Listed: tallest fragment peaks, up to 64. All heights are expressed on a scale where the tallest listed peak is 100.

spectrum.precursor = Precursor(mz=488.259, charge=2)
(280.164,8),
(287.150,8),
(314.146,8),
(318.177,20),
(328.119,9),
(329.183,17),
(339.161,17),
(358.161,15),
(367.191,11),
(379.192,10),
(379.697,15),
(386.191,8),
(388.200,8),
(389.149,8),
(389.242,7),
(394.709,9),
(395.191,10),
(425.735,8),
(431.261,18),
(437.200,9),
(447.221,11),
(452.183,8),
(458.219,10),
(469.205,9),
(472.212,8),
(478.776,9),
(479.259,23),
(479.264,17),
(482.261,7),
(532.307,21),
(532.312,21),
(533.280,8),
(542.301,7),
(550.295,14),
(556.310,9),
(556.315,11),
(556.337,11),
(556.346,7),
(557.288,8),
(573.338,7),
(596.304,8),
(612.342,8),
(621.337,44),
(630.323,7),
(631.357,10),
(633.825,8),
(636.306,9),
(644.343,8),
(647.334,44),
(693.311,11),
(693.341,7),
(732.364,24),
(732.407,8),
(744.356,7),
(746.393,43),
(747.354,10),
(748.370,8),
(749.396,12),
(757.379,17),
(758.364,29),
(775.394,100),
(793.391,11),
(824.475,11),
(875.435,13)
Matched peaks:
mz,ion
318.177,y3 +GNK
431.261,y4 +L
532.307,y5 +T
647.334,y6 +D
775.394,y7 +Q
388.200,y7^2+
329.183,b3 +SIQ
757.379,y7-H2O
758.364,y7-NH3
379.192,y7-H2O^2+
Best candidate: SIQDTLGNK 99%
Elemental formula: C40H70N12O16
Intensity explained: 31%
Bond coverage: 5 of 8
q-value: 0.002
Precursor neutral mass: 974.503 Da
Order not shown by the fragments: S1-I2, G7-K9
Another precursor seems to contribute: EVQAAFNAK (2+), giving y4 479.259, y5 550.295, y6 621.337, y7 749.396

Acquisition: In terms of species, the sample is from Phocaeicola dorei CL02T00C15. Sample conditions: strain: CL02T00C15; medium: SAB+ broth. Digestion of the proteins employed trypsin. Spectrometer: timsTOF Pro.